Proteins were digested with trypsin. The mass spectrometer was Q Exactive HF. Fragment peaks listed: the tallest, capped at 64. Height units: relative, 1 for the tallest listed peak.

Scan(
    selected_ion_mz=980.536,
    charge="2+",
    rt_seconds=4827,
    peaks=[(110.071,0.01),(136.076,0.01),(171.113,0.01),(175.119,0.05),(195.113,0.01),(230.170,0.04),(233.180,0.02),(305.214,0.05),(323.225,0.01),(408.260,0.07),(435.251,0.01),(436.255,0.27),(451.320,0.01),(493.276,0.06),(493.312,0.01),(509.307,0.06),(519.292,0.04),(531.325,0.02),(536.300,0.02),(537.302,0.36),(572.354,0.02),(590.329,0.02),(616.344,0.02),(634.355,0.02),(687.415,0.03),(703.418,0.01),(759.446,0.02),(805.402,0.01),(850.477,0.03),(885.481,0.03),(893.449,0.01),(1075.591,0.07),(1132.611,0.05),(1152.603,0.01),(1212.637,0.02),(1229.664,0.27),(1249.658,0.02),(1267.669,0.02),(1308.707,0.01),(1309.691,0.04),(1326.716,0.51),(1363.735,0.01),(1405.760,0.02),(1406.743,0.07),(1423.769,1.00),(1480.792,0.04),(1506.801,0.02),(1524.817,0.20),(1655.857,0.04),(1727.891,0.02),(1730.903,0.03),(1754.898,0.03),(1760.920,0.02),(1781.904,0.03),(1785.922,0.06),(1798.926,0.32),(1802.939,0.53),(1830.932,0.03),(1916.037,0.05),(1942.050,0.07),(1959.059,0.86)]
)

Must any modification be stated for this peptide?
Yes. What should be reported: a TMTpro tag on the N-terminus.

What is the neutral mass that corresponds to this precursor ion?
The calculation (m/z − 1.00728) × 2 returns 1959.057 Da.

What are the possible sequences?
* [TMTpro]-MTPPPGPQYGVGSVLR: very high, 99%

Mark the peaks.
136.076 (Imm-Y); 175.119 (y1); 195.113 (int. PP); 305.214 (intact tag); 408.260 (a1); 436.255 (b1); 509.307 (a2); 519.292 (b2-H2O); 531.325 (y5); 537.302 (b2); 616.344 (b3-H2O); 634.355 (b3); 687.415 (y7); 850.477 (y8); 885.481 (b6); 1075.591 (y10); 1132.611 (y11); 1212.637 (y12-NH3); 1229.664 (y12); 1308.707 (y13-H2O); 1309.691 (y13-NH3); 1326.716 (y13); 1405.760 (y14-H2O); 1406.743 (y14-NH3); 1423.769 (y14); 1506.801 (y15-H2O); 1524.817 (y15)

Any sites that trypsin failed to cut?
The peptide contains none.

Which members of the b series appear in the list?
b1, b2, b3 and b6.

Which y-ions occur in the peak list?
y1, y5, y7, y8, y10, y11, y12, y13, y14 and y15.

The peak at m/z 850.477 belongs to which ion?
At m/z 850.477 the ion is y8, which denotes the last 8 residues (YGVGSVLR), charge 1+.